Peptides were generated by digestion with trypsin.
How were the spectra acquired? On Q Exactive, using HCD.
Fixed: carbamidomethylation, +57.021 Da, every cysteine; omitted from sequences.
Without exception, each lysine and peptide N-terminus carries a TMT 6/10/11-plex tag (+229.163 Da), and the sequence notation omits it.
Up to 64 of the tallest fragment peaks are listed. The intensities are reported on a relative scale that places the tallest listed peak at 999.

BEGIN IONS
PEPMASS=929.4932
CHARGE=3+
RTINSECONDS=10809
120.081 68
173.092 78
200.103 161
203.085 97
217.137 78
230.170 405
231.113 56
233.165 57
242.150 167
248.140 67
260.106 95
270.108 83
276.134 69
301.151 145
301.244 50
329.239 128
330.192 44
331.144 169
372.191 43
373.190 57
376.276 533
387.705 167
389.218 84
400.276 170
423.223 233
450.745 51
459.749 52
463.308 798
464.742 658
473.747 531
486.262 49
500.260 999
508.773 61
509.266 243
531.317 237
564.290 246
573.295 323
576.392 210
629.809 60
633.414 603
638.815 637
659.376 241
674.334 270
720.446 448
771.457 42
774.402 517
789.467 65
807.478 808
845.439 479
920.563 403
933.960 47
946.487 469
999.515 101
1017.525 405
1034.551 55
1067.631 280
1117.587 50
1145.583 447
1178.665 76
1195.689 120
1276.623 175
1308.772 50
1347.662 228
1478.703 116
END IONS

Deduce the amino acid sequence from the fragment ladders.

Precursor m/z 929.4932, charge 3+, neutral mass 2785.458 Da.

In the y series, reading runs from the C-terminus and begins at water plus a proton (19.018):
y1 376.276: +357.258 = K(+229.16)
y2 463.308: +87.032 = S
y3 576.392: +113.084 = L/I
y4 633.414: +57.022 = G
y5 720.446: +87.032 = S
y6 807.478: +87.032 = S
y7 920.563: +113.085 = L/I
y8 1067.631: +147.068 = F
y9 1195.689: +128.058 = Q
y10 1308.772: +113.083 = L/I
Taking the last y ion from MH+ leaves 1477.69 = a gap, left open

Take a proton (1.007) as the start and read the b series from the N-terminus:
b1 329.239: +328.232 = V with the terminal +229.16
b2 400.276: +71.037 = A
b3 531.317: +131.041 = M
b4 659.376: +128.059 = Q
b5 774.402: +115.026 = D
b6 845.439: +71.037 = A
b7 946.487: +101.048 = T
b8 1017.525: +71.038 = A
b9 1145.583: +128.058 = Q
b10 1276.623: +131.040 = M
b11 1347.662: +71.039 = A
b12 1478.703: +131.041 = M

The peptide in the match is VAMQDATAQMAMLQFISSGLSK, at 2785.458 Da by calculation. The masses do not tell L from I, so that choice is not read from the ladders.

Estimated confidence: 0.99
What each peak is:
mz,ion
807.478,y6
463.308,y2
633.414,y4
376.276,y1
774.402,b5
845.439,b6
946.487,b7
720.446,y5
1145.583,b9
230.170,intact tag
1017.525,b8
920.563,y7
1067.631,y8
659.376,b4
531.317,b3
1347.662,b11
576.392,y3
1276.623,b10
400.276,b2
331.144,internal AMQ
242.150,internal LQ
200.103,internal AQ
301.151,internal TAQ
329.239,b1
1195.689,y9
1478.703,b12
999.515,b8-H2O
203.085,internal AM
260.106,internal MQ
389.218,internal LQF
173.092,internal AT
1178.665,y9-NH3
276.134,internal QF
120.081,F immonium
248.140,internal QF-CO
789.467,y6-H2O
373.190,internal MLQ
301.244,a1
1308.772,y10
1117.587,a9